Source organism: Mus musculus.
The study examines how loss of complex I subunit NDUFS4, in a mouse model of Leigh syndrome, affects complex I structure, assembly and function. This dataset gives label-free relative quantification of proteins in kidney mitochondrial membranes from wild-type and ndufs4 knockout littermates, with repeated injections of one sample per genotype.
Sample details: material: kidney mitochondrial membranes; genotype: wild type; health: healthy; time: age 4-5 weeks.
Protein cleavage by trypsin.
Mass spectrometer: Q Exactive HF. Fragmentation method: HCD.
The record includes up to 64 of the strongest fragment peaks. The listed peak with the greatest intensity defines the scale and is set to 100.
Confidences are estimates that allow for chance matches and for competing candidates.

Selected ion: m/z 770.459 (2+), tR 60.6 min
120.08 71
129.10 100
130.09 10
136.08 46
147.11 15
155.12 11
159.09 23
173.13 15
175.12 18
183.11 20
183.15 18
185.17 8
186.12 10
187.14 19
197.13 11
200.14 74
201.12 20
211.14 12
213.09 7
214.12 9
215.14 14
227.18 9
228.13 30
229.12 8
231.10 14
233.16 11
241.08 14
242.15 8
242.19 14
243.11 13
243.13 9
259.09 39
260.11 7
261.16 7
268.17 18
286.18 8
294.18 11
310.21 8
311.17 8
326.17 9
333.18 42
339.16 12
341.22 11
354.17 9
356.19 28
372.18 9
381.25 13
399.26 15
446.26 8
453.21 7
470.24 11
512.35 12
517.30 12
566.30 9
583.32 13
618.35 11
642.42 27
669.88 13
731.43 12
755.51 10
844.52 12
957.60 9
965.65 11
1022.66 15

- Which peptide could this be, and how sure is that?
  NLQNLLILTAIKAD
Estimated confidence: very high
Not ruled out: none found

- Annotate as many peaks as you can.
  200.14 -> a2, 228.13 -> b2, 268.17 -> internal LTA-H2O, 286.18 -> internal LTA, 333.18 -> y3, 339.16 -> b3-NH3, 341.22 -> internal NLL, 356.19 -> b3, 399.26 -> internal ILTA, 446.26 -> y4, 453.21 -> b4-NH3, 470.24 -> b4, 517.30 -> y5, 566.30 -> b5-NH3, 583.32 -> b5, 618.35 -> y6, 731.43 -> y7, 844.52 -> y8, 957.60 -> y9

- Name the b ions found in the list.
  b2, b3, b4 and b5.

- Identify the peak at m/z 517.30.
  You are looking at y5 at m/z 517.30, which corresponds to the last 5 residues (AIKAD), charge 1+.